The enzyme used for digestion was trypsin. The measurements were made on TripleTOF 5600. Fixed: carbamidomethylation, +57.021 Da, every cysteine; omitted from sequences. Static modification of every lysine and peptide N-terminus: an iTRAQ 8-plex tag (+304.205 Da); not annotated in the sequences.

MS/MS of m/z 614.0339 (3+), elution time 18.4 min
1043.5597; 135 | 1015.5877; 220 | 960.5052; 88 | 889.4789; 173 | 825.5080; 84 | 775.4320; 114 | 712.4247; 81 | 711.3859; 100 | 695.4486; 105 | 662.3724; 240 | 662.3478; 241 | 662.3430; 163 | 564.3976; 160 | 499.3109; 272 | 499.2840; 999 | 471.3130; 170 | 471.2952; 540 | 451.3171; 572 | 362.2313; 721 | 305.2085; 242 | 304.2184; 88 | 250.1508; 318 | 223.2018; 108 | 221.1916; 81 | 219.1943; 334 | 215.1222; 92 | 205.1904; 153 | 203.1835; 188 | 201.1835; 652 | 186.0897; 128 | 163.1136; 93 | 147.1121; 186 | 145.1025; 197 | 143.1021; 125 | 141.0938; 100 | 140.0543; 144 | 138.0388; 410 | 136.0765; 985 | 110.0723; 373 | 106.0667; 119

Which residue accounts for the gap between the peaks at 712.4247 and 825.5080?
The observed gap, 113.0833, agrees with the residue mass of leucine or isoleucine (L/I), 113.0841.

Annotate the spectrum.
immonium Y at 136.0765 | y1 at 451.3171 | y3 at 712.4247 | y4 at 825.5080 | b3 at 1015.5877

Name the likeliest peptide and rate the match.
KYDLNFK
Confidence: highly likely, 90%
Other candidates: -

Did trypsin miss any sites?
Yes, 1; the enzyme did not cut after K1.

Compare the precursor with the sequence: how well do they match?
From the calculated m/z, 614.0414, an error of -12.1 ppm follows.

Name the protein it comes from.
phosphopyruvate hydratase (Ahy_B10g105156, A0A444X7E6), residues 315 to 321; the same sequence is also encoded elsewhere (other genes: 3).

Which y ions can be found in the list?
y1, y3 and y4.